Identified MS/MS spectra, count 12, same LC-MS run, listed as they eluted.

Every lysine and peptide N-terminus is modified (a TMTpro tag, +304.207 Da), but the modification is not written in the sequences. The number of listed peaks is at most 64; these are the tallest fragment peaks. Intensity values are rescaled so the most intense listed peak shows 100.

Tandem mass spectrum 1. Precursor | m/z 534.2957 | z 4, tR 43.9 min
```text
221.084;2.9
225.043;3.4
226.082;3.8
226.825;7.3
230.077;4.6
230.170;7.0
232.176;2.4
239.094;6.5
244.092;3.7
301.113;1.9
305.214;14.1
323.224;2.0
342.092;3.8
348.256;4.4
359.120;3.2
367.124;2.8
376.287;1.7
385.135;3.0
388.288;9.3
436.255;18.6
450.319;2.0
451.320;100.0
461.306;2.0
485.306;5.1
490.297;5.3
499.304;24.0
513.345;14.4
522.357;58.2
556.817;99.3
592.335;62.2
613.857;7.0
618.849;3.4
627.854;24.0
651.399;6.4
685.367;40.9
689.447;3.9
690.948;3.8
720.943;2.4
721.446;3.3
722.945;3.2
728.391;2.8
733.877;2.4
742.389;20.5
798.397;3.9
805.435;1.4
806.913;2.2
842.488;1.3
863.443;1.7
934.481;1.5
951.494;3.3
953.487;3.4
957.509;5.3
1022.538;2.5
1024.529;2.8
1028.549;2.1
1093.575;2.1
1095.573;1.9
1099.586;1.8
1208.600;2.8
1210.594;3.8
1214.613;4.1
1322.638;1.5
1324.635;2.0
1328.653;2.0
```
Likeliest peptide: MEKDAADNEAK [secure]
Molecular formula: C72[13C]21H155N17[15N]6O30S; Cleavages seen: 9 of 10; Order taken from the database: E2-K3
Fragment ions:
451.320 y1
522.357 y2
651.399 y3
1022.538 y7
436.255 b1
499.304 b3(2+)
556.817 b4(2+)
592.335 b5(2+)
627.854 b6(2+)
685.367 b7(2+)
742.389 b8(2+)
806.913 b9(2+)
863.443 y5-17
934.481 y6-17
490.297 b3-18(2+)
618.849 b6-18(2+)
733.877 b8-17(2+)
798.397 b9-17(2+)
226.082 internal NE-18
230.077 internal DN
244.092 internal NE
301.113 internal ADN
359.120 internal DNE
305.214 cleaved tag

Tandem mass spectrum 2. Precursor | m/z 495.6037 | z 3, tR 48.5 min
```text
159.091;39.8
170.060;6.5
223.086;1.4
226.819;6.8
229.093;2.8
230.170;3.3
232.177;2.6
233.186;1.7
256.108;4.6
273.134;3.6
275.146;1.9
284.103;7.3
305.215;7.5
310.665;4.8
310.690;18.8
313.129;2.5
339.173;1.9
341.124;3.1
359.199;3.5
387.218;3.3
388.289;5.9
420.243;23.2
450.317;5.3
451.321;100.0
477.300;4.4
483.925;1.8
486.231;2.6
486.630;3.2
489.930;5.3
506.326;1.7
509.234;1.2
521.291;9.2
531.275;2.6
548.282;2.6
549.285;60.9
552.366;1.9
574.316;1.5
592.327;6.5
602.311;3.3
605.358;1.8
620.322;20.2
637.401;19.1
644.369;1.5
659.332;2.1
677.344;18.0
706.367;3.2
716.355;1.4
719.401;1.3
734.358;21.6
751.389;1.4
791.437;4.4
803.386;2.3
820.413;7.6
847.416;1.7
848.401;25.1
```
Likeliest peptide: DEAGGNWK [secure]
Molecular formula: C53[13C]14H103N13[15N]4O20; Cleavages seen: 6 of 7; Order taken from the database: G5-N6
Fragment ions:
451.321 y1
637.401 y2
420.243 b1
549.285 b2
620.322 b3
677.344 b4
848.401 b6
310.690 y2-17(2+)
791.437 y4-17
531.275 b2-18
602.311 b3-18
659.332 b4-18
716.355 b5-18
521.291 a2
592.327 a3
820.413 a6
489.930 precursor-17(3+)
229.093 internal GGN
159.091 immonium W
305.215 cleaved tag

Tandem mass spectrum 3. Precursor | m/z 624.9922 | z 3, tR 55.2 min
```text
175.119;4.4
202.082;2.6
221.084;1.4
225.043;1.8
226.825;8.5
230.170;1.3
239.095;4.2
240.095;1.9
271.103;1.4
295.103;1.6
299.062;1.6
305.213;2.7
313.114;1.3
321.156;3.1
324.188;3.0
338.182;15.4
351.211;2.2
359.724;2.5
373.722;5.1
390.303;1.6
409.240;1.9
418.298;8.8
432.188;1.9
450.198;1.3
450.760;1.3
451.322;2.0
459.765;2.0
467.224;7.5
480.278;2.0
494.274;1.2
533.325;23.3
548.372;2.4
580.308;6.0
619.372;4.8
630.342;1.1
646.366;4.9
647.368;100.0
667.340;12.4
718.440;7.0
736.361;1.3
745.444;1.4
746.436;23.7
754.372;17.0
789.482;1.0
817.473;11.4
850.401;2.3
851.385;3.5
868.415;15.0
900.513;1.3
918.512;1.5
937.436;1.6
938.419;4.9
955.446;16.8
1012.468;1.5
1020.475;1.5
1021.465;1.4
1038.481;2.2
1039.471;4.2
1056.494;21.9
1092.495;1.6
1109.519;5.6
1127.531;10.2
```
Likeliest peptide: LDNVATSNSSIEYR [secure]
Molecular formula: C73[13C]7H130N20[15N]2O29; Cleavages seen: 13 of 13; Order taken from the database: none
Fragment ions:
175.119 y1
338.182 y2
467.224 y3
580.308 y4
667.340 y5
754.372 y6
868.415 y7
955.446 y8
1056.494 y9
1127.531 y10
418.298 b1
533.325 b2
647.368 b3
746.436 b4
817.473 b5
918.512 b6
321.156 y2-17
450.198 y3-17
736.361 y6-18
850.401 y7-18
851.385 y7-17
937.436 y8-18
938.419 y8-17
1038.481 y9-18
1039.471 y9-17
1109.519 y10-18
630.342 b3-17
900.513 b6-18
390.303 a1
619.372 a3
718.440 a4
789.482 a5
202.082 internal SN
305.213 cleaved tag

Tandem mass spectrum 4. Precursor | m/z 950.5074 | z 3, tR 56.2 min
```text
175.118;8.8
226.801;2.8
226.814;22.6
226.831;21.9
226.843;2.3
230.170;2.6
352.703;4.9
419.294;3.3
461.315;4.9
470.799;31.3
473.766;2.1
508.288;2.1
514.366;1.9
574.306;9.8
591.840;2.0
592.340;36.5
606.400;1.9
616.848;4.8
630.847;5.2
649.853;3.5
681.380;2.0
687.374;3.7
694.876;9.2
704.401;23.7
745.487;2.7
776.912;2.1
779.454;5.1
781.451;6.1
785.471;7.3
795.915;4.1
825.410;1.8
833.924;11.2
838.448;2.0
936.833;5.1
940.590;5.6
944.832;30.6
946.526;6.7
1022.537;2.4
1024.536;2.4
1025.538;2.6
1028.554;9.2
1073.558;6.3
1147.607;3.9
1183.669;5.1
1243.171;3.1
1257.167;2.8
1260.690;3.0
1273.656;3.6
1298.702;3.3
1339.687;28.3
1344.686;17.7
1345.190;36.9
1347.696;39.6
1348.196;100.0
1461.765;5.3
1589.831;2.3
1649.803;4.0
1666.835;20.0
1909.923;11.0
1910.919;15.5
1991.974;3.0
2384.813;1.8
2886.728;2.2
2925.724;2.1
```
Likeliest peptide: RQDIESNLQYDAGDKGIYR [secure]
Molecular formula: C111[13C]14H199N31[15N]4O40; Cleavages seen: 11 of 18; Order taken from the database: Q2-D3, I4-E5, S6-N7, A12-D14, G16-Y18
Fragment ions:
175.118 y1
508.288 y4
940.590 y5
470.799 y5(2+)
1183.669 y8
592.340 y8(2+)
1298.702 y9
649.853 y9(2+)
1461.765 y10
1589.831 y11
1073.558 y16(2+)
461.315 b1
704.401 b3
352.703 b3(2+)
946.526 b5
473.766 b5(2+)
1147.607 b7
574.306 b7(2+)
1260.690 b8
630.847 b8(2+)
694.876 b9(2+)
1666.835 b11
833.924 b11(2+)
1909.923 b14
687.374 b3-17
1649.803 b11-17
825.410 b11-17(2+)
944.832 precursor-17(3+)
1910.919 b14 13C

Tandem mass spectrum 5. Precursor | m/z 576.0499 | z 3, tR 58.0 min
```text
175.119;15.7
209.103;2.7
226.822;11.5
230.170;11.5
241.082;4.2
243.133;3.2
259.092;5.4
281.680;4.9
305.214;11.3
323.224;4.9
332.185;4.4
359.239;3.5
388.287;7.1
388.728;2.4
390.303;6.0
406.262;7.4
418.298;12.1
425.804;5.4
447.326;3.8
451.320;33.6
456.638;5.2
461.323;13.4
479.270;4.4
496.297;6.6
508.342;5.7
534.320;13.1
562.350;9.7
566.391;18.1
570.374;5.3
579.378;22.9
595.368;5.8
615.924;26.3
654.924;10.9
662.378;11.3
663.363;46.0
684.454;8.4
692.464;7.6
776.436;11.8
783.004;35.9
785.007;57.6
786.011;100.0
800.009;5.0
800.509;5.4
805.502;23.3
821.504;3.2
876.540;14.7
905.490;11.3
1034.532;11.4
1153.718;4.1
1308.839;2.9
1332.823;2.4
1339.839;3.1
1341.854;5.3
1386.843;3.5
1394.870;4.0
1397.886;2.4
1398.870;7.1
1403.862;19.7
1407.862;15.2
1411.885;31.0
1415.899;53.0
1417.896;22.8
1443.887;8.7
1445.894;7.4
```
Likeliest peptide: IKAPIVHALR [secure]
Molecular formula: C68[13C]14H142N18[15N]4O17; Cleavages seen: 7 of 9; Order taken from the database: P4-I5, A8-L9
Fragment ions:
175.119 y1
359.239 y3
496.297 y4
595.368 y5
805.502 y7
876.540 y8
1308.839 y9
654.924 y9(2+)
418.298 b1
425.804 b2(2+)
461.323 b3(2+)
566.391 b5(2+)
615.924 b6(2+)
684.454 b7(2+)
479.270 y4-17
390.303 a1
570.374 precursor-17(3+)
305.214 cleaved tag

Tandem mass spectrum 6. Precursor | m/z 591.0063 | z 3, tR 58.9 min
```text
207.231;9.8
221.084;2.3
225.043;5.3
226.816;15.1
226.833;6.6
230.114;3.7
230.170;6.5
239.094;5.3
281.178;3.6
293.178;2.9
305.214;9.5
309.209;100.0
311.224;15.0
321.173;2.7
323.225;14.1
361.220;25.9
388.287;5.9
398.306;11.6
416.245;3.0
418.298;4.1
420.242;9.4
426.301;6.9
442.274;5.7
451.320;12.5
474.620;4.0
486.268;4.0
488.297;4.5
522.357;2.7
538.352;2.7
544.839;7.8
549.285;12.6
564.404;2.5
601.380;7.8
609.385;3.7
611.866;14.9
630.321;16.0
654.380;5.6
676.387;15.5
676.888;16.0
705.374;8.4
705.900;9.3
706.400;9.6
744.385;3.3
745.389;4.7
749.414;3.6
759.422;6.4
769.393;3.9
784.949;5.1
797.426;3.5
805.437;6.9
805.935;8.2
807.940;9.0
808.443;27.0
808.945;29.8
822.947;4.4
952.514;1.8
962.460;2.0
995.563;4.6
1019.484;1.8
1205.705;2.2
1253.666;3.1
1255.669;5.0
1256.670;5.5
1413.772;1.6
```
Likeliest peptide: DEPILLRPGDSVR [secure]
Molecular formula: C71[13C]7H132N20[15N]2O24; Cleavages seen: 6 of 12; Order taken from the database: P3-I4, L5-R7, P8-D10, V12-R13
Fragment ions:
361.220 y3
630.321 y6
611.866 y11(2+)
676.387 y12(2+)
420.242 b1
549.285 b2
759.422 b4
705.900 b10(2+)
749.414 b11(2+)
230.114 y4-17(2+)
769.393 y7-17
995.563 y9-17
1205.705 y11-17
305.214 cleaved tag
676.888 y12(2+) 13C
706.400 b10(2+) 13C

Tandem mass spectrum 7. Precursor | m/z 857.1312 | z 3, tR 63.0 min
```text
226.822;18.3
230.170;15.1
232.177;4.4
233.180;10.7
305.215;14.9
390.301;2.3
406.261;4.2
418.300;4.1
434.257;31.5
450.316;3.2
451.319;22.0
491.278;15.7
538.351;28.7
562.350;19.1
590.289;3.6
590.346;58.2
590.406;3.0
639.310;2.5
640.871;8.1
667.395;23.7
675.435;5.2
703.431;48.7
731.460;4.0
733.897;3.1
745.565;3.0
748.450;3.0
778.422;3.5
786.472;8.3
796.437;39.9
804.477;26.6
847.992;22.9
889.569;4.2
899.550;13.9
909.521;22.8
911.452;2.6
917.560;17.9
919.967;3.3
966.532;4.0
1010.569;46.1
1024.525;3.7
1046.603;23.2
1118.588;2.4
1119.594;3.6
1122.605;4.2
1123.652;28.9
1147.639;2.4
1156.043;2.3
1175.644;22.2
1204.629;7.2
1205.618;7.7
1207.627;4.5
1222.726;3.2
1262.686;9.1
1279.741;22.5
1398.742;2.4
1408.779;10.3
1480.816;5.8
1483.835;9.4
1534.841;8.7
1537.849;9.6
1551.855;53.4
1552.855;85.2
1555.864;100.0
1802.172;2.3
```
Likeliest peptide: LVVDQEDADGRFATPEAK [probable]
Molecular formula: C100[13C]14H183N25[15N]4O37; Cleavages seen: 7 of 17; Order taken from the database: V2-D4, Q5-D7, A8-D9, G10-T14, P15-E16
Fragment ions:
451.319 y1
748.450 y4
640.871 y9(2+)
733.897 y11(2+)
919.967 y14(2+)
418.300 b1
731.460 b4
911.452 b14(2+)
1024.525 b16(2+)
390.301 a1
305.215 cleaved tag
Probable co-eluting peptide: EGVITIEESK (2+), giving b2 491.278, y2 538.351, b3 590.346, y3 667.395, b4 703.431, y4 796.437, b5 804.477, y5 909.521, b6 917.560, y6 1010.569, b7 1046.603, y7 1123.652, b8 1175.644, y8 1222.726, b9 1262.686, y9 1279.741

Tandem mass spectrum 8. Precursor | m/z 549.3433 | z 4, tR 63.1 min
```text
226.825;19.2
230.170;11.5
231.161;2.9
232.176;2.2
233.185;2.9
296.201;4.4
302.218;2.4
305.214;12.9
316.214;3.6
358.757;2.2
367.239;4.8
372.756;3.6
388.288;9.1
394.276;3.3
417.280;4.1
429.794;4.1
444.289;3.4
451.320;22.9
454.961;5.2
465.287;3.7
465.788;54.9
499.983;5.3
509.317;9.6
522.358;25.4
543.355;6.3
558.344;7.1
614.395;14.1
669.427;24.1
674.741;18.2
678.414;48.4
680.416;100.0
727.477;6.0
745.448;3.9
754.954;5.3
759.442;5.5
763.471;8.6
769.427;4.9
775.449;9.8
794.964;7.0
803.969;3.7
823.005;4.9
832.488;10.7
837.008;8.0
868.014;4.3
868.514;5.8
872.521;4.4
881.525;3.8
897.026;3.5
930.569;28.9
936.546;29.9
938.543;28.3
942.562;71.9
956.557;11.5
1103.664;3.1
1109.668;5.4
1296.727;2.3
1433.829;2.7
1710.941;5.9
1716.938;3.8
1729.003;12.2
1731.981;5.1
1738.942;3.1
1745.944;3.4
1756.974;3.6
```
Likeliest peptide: RVALADKYFAK [secure]
Molecular formula: C84[13C]21H171N19[15N]6O24; Cleavages seen: 8 of 10; Order taken from the database: V2-A3, A5-D6
Fragment ions:
451.320 y1
522.358 y2
669.427 y3
832.488 y4
231.161 b1(2+)
316.214 b3(2+)
372.756 b4(2+)
930.569 b6
465.788 b6(2+)
454.961 b7(3+)
763.471 b8(2+)
509.317 b8(3+)
837.008 b9(2+)
558.344 b9(3+)
872.521 b10(2+)
1433.829 y7-17
543.355 b2-17
614.395 b3-17
727.477 b4-17
754.954 b8-17(2+)
305.214 cleaved tag

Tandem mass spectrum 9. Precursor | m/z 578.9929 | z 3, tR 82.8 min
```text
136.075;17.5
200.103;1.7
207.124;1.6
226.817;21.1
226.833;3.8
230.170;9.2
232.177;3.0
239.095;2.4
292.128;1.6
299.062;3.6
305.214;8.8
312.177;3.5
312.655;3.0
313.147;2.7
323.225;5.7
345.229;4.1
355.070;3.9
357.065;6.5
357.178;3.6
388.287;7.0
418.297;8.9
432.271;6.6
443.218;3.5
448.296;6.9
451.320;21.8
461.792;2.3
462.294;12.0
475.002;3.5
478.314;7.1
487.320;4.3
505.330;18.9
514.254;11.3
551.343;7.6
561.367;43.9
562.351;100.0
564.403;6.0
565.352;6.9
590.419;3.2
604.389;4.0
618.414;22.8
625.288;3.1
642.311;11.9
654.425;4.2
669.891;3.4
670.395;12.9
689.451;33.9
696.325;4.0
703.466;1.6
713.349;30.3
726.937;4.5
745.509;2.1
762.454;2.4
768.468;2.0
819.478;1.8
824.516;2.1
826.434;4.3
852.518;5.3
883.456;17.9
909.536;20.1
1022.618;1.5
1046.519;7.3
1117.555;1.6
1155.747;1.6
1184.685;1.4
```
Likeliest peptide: LSIAYGIAQAMHR [secure]
Molecular formula: C71[13C]7H128N20[15N]2O20S; Cleavages seen: 11 of 12; Order taken from the database: H12-R13
Fragment ions:
312.177 y2
443.218 y3
514.254 y4
642.311 y5
713.349 y6
357.178 y6(2+)
826.434 y7
883.456 y8
1046.519 y9
1117.555 y10
418.297 b1
505.330 b2
618.414 b3
689.451 b4
852.518 b5
909.536 b6
1022.618 b7
625.288 y5-17
313.147 y5-17(2+)
696.325 y6-17
487.320 b2-18
590.419 a3
824.516 a5
200.103 internal AQ
292.128 internal AYG
136.075 immonium Y
305.214 cleaved tag

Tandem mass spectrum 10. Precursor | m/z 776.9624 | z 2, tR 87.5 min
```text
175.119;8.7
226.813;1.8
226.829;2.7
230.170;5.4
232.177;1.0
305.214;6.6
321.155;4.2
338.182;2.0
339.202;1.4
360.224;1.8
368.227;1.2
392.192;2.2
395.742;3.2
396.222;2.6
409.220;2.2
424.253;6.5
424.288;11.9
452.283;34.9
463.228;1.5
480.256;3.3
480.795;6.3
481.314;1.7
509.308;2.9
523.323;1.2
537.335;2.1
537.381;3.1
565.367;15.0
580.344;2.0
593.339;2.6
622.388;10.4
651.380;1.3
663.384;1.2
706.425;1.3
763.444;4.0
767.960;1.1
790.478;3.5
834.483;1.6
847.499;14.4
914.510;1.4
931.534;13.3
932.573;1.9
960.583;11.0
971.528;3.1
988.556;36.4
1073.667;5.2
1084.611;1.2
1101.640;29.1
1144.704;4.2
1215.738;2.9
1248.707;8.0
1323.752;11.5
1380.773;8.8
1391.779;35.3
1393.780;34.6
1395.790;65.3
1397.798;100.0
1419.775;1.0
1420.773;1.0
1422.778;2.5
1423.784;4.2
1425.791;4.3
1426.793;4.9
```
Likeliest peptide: FIGPAGLLAAYR [secure]
Molecular formula: C68[13C]7H118N16[15N]2O17; Cleavages seen: 11 of 11; Order taken from the database: none
Fragment ions:
175.119 y1
338.182 y2
409.220 y3
480.256 y4
593.339 y5
706.425 y6
763.444 y7
834.483 y8
931.534 y9
988.556 y10
1101.640 y11
452.283 b1
565.367 b2
622.388 b3
790.478 b5
847.499 b6
960.583 b7
1073.667 b8
1144.704 b9
1215.738 b10
321.155 y2-17
392.192 y3-17
463.228 y4-17
914.510 y9-17
971.528 y10-17
1084.611 y11-17
424.288 a1
767.960 precursor-18(2+)
339.202 internal IGPA
523.323 internal PAGLLA
305.214 cleaved tag

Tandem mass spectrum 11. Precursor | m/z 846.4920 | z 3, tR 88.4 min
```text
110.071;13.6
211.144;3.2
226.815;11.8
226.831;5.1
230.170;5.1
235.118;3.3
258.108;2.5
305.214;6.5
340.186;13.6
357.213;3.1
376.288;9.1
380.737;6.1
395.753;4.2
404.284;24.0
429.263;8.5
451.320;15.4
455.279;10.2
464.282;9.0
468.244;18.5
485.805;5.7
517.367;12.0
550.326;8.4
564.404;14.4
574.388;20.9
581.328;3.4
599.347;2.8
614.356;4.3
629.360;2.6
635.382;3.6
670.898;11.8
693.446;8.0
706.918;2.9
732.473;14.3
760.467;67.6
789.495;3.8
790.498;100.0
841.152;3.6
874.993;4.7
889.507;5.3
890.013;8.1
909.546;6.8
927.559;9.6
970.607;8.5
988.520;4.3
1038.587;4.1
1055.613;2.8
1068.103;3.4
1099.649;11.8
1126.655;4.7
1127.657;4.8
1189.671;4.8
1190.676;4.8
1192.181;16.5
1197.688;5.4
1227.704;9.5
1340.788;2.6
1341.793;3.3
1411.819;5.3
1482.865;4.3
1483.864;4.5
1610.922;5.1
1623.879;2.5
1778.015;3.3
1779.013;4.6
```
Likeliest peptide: VLGWPLEQLAAQHPELK [secure]
Molecular formula: C106[13C]14H191N25[15N]4O30; Cleavages seen: 15 of 16; Order taken from the database: P5-L6
Fragment ions:
451.320 y1
564.404 y2
693.446 y3
790.498 y4
395.753 y4(2+)
927.559 y5
464.282 y5(2+)
1055.613 y6
1126.655 y7
1197.688 y8
599.347 y8(2+)
1778.015 y13
889.507 y13(2+)
404.284 b1
517.367 b2
574.388 b3
760.467 b4
970.607 b6
1099.649 b7
1227.704 b8
1340.788 b9
1411.819 b10
1482.865 b11
1610.922 b12
909.546 y5-18
455.279 y5-18(2+)
1038.587 y6-17
376.288 a1
732.473 a4
211.144 internal PL
235.118 internal HP
258.108 internal EQ
340.186 internal PLE
468.244 internal PLEQ
581.328 internal PLEQL
110.071 immonium H
305.214 cleaved tag
890.013 y13(2+) 13C
1127.657 y7 13C
1341.793 b9 13C
1483.864 b11 13C
1779.013 y13 13C

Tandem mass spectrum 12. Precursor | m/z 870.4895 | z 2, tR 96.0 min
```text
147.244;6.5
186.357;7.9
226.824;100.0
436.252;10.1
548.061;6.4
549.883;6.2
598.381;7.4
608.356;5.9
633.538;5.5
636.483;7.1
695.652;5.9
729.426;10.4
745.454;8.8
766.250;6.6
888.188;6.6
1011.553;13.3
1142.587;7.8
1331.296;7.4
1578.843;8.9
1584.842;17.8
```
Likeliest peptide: MISLFDMFK [probable]
Molecular formula: C69[13C]14H132N12[15N]4O19S2; Cleavages seen: 3 of 8; Order taken from the database: I2-D6, F8-K9
Fragment ions:
598.381 y2
729.426 y3
436.252 b1
1011.553 b6
1142.587 b7

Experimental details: Protease used: trypsin. The mass spectrometer used for acquisition was Orbitrap Fusion Lumos.